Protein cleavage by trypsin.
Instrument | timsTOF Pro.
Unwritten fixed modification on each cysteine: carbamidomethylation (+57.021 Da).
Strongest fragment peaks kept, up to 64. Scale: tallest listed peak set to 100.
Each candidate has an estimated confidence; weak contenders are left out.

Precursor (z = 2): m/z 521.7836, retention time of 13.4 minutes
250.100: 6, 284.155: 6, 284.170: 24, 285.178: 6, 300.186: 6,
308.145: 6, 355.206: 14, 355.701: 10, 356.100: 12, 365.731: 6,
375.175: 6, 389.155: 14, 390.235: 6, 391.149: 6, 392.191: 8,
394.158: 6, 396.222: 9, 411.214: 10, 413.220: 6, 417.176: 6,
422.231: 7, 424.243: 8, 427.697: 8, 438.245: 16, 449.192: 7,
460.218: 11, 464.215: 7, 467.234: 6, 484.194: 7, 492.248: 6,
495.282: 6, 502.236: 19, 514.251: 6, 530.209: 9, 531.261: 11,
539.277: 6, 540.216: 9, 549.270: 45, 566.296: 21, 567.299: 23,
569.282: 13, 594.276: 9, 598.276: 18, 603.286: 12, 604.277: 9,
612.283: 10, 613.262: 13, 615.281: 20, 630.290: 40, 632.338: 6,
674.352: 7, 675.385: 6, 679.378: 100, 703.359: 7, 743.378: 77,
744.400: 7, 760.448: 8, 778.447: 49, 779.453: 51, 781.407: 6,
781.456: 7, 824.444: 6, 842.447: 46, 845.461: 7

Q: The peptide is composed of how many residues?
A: A total of 9 residues.

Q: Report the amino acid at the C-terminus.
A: Lysine (K)

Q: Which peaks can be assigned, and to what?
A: 284.170 is y2; 355.206 is y3; 502.236 is y4; 630.290 is y5; 743.378 is y6; 842.447 is y7; 300.186 is b3; 566.296 is y5-CH4SO; 613.262 is y5-NH3; 679.378 is y6-CH4SO; 778.447 is y7-CH4SO; 413.220 is y7-NH3++; 460.218 is int IQM[+15.9949]A; 484.194 is int QM[+15.9949]AH

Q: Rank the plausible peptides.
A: SLVIQM[+15.9949]AHK
Match probability: 0.99

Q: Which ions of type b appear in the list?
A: b3.